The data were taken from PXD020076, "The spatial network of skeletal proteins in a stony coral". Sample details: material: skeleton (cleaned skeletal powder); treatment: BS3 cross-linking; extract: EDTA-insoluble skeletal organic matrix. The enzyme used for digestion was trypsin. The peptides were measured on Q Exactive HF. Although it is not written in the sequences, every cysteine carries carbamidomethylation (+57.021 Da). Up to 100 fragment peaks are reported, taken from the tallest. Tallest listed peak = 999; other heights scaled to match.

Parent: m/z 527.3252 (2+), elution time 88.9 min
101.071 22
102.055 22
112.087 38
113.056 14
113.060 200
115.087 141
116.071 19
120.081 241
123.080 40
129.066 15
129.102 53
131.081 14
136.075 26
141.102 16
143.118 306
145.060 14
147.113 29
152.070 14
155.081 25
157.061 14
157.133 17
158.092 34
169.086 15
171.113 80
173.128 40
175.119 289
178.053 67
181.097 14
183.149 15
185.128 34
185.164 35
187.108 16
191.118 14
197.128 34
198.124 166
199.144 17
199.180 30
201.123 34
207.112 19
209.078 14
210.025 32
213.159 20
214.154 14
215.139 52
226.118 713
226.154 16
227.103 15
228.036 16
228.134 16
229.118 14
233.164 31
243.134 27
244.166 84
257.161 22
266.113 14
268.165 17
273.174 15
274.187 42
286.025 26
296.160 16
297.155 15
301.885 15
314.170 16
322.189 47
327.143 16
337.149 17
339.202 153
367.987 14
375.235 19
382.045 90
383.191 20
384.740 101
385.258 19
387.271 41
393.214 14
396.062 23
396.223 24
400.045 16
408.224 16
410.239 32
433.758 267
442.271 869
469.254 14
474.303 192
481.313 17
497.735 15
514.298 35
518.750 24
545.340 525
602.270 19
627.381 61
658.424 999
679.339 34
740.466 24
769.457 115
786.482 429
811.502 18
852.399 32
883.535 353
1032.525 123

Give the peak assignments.
658.42	y6
442.27	y8^2+
226.12	PQ internal
545.34	y5
786.48	y7
883.54	y8
143.12	a2
175.12	y1
433.76	y8-NH3^2+
474.30	y4
198.12	PQ-CO internal
339.20	LPQ internal
769.46	y7-NH3
384.74	y7-H2O^2+
171.11	b2
274.19	y2
387.27	y3
173.13	SI-CO internal
112.09	imm. R-NH3
185.16	IV-CO internal
158.09	y1-NH3
201.12	SI internal
185.13	LA internal
410.24	PQLA internal
396.22	b4
257.16	y2-NH3
101.07	imm. Q
213.16	IV internal
268.17	b3
157.13	LA-CO internal
273.17	y5^2+

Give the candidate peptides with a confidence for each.
- GLPQLASIVR, probability 0.99